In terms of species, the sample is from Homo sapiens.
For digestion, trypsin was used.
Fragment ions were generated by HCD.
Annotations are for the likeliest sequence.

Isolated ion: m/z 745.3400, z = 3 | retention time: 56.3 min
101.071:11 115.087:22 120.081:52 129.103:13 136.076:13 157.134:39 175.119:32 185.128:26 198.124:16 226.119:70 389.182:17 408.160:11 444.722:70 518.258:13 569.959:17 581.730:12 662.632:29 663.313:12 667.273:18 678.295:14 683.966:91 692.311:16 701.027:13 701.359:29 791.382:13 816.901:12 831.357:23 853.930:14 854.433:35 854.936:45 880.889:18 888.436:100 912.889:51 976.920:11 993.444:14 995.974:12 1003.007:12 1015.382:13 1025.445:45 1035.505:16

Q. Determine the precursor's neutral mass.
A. That works out to 2232.998 Da: (m/z − 1.00728) × 3.

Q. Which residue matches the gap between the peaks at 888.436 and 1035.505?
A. Spacing 147.069 -> phenylalanine (F), residue mass 147.068.

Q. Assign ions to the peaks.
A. immonium Q (101.071), immonium F (120.081), immonium Y (136.076), a2 (157.134), y1 (175.119), b2 (185.128), int. PQ-CO (198.124), int. PQ (226.119), int. PQY (389.182), y7²⁺ (444.722), y8²⁺ (518.258), int. PQYYD (667.273), y16³⁺ (683.966), y11²⁺ (692.311), y6 (791.382), y13²⁺ (831.357), y14-CH4SO²⁺ (880.889), y7 (888.436), y14²⁺ (912.889), y15²⁺ (976.920), y16-CH4SO²⁺ (993.444), y16²⁺ (1025.445), y8 (1035.505)

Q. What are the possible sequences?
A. IAPQYYDM(+15.99)SNFPQC(+57.02)EAKR
Confidence in the match: firm, 99%